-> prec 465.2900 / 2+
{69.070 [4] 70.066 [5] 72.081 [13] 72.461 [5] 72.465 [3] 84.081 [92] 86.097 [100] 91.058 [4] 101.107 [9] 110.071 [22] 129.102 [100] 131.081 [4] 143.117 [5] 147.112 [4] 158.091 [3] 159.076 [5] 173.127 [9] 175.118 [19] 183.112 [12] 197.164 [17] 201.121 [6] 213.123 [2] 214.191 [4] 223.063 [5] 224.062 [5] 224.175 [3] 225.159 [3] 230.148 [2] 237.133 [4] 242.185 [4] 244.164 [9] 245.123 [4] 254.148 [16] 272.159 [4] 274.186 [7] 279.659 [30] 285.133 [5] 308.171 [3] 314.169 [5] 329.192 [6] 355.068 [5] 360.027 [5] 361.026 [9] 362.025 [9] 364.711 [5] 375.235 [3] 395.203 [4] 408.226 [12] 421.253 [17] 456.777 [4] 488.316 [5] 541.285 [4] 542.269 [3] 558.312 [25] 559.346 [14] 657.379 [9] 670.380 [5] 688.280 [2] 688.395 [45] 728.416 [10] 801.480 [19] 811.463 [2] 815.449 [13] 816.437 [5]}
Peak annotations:
84.08: imm. K-NH3
86.10: imm. L/I
101.11: a1
158.09: y1-NH3
175.12: y1
213.12: b4-NH3^2+
214.19: a2
224.18: b2-H2O
225.16: b2-NH3
242.19: b2
245.12: y2-NH3
314.17: IEA internal
375.24: y3
456.78: parent-NH3^2+
488.32: y4
670.38: y6-H2O
688.40: y6
801.48: y7
Ranking: {"KIEALLSR": "almost certain, 99%"}
Modifications: none; Formula: C41H76N12O12; Monoisotopic mass: 928.5706 Da; Explained intensity: 41%; Bonds covered: 5 of 7; Neutral mass: 928.565 Da
Probably mixed in: ISAVHFVR (2+, m/z 464.77): b2 201.12, b3 272.16, y2 274.19, y3 421.25, y4 558.31, y5 657.38, y6 728.42, y7 815.45

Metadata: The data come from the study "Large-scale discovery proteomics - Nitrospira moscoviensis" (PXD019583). The sample was taken from Nitrospira moscoviensis. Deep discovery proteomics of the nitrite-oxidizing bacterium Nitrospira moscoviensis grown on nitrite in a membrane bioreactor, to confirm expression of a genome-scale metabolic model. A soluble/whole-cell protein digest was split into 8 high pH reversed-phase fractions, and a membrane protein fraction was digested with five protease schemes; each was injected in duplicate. Recorded for this sample: run type: fraction series; strain: M-1; genome: NZ_CP011801.1; material: cells; medium: NOB mineral salts medium with nitrite; setting: membrane bioreactor, steady state; extract: soluble protein fraction, high pH reversed-phase fractionated; fraction: high pH fraction 6. The peptides come from proteins digested with trypsin. The peptides were measured on Q Exactive.